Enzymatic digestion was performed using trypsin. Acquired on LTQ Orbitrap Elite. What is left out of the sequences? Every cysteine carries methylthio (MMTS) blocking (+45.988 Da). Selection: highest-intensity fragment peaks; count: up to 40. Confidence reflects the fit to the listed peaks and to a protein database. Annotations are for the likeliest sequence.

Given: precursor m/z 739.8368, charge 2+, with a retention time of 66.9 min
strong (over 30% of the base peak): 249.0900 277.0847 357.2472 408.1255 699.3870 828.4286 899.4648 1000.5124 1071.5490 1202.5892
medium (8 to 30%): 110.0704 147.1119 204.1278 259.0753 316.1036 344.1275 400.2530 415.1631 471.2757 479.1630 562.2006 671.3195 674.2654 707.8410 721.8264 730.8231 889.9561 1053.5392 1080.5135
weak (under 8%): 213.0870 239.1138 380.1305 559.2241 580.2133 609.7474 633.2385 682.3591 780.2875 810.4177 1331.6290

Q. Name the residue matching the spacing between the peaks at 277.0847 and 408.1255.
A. Gap of 131.0408 observed, consistent with residue mass 131.0405 for methionine (M).

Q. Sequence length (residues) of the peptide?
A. It has 13 residues.

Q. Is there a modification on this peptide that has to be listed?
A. Yes, it carries oxidation on M1.

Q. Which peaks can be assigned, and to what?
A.
- 147.1119: y1
- 213.0870: b2-CH4SO
- 249.0900: a2
- 259.0753: b2-H2O
- 277.0847: b2
- 344.1275: b3-CH4SO
- 357.2472: y3
- 380.1305: a3
- 408.1255: b3
- 415.1631: b4-CH4SO
- 479.1630: b4
- 562.2006: b5-H2O
- 580.2133: b5
- 633.2385: b6-H2O
- 682.3591: y6-NH3
- 699.3870: y6
- 707.8410: p-CH4SO++
- 780.2875: b7
- 810.4177: y7-H2O
- 828.4286: y7
- 899.4648: y8
- 1000.5124: y9
- 1053.5392: y10-H2O
- 1071.5490: y10
- 1202.5892: y11
- 1331.6290: y12

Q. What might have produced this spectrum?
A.
#1 M[Oxidation]EMATAEPMNPIK - 99%

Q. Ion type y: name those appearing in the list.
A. y1, y3, y6, y7, y8, y9, y10, y11 and y12.

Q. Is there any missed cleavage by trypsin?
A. Count: 0.